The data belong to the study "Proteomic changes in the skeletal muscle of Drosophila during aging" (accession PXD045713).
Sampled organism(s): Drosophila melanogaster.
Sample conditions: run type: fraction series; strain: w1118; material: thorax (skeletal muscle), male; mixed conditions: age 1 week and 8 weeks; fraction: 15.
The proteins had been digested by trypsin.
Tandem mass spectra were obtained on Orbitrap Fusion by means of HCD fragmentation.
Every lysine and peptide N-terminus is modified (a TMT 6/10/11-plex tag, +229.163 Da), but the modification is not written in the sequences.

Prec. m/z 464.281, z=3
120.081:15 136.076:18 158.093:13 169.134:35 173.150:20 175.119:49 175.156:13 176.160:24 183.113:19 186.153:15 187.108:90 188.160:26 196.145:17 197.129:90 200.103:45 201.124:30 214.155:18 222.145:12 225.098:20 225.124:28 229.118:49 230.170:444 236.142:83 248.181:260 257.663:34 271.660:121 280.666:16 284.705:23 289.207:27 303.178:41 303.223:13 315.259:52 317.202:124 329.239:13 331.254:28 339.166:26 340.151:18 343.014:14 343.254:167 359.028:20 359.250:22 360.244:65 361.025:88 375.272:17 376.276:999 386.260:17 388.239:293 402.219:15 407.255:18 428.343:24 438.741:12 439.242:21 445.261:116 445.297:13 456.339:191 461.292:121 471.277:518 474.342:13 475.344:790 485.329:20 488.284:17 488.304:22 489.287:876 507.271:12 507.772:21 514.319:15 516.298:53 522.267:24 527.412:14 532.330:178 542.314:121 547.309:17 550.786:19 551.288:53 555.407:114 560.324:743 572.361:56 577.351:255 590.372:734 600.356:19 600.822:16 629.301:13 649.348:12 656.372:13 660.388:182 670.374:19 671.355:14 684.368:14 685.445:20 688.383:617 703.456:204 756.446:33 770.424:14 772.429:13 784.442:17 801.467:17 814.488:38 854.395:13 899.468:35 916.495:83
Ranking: {"SATAQLDVK": "99%"}
Modifications: only the fixed ones
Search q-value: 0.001
Protein match: Acyl-CoA synthetase X3 (Acsx3, Q9VDU1)
Location: 144-152
Species: Drosophila melanogaster
Neutral mass: 1389.821 Da
Stretches of unproven order: none
Peak identities: 376.276 (y1), 475.344 (y2), 590.372 (y3), 703.456 (y4), 317.202 (b1), 388.239 (b2), 489.287 (b3), 560.324 (b4), 688.383 (b5), 801.467 (b6), 916.495 (b7), 359.250 (y1-NH3), 572.361 (y3-H2O), 685.445 (y4-H2O), 814.488 (y5-NH3), 407.255 (y5-H2O++), 471.277 (b3-H2O), 542.314 (b4-H2O), 670.374 (b5-H2O), 671.355 (b5-NH3), 784.442 (b6-NH3), 899.468 (b7-NH3), 289.207 (a1), 360.244 (a2), 461.292 (a3), 532.330 (a4), 660.388 (a5), 200.103 (internal AQ), 201.124 (internal LD-CO), 229.118 (internal LD), 230.170 (cleaved tag)